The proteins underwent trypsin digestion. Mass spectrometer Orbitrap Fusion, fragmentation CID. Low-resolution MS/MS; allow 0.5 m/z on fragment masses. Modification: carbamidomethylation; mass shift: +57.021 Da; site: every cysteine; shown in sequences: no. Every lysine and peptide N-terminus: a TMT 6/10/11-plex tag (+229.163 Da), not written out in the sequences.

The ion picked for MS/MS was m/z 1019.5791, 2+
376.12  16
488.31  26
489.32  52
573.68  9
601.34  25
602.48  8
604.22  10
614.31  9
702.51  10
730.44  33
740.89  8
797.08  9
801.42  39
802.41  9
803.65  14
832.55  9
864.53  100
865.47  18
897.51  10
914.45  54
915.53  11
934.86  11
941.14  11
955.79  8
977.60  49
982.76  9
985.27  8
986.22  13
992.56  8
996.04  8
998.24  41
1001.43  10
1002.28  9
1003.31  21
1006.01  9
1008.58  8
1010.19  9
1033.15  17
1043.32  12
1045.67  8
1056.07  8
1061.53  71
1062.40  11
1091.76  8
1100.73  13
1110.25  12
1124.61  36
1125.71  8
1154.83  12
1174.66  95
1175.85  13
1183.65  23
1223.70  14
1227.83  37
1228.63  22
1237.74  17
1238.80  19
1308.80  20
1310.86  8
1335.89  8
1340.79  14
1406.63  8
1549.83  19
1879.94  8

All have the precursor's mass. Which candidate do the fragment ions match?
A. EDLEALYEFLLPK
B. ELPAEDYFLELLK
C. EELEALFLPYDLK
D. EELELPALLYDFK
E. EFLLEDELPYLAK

EELEALFLPYDLK, labeled C. Compare the matched b and y ions: 2 for A, 5 for B, 16 for C, 9 for D and 2 for E.

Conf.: almost certain, 99%
Peak assignments:
488.31: b2
489.32: y2
601.34: b3
602.48: b3 isotope
730.44: b4
801.42: b5
802.41: b5 isotope
864.53: y5
865.47: y5 isotope
914.45: b6
915.53: b6 isotope
977.60: y6
1061.53: b7
1062.40: b7 isotope
1124.61: y7
1125.71: y7 isotope
1174.66: b8
1175.85: b8 isotope
1237.74: y8
1308.80: y9
1549.83: b11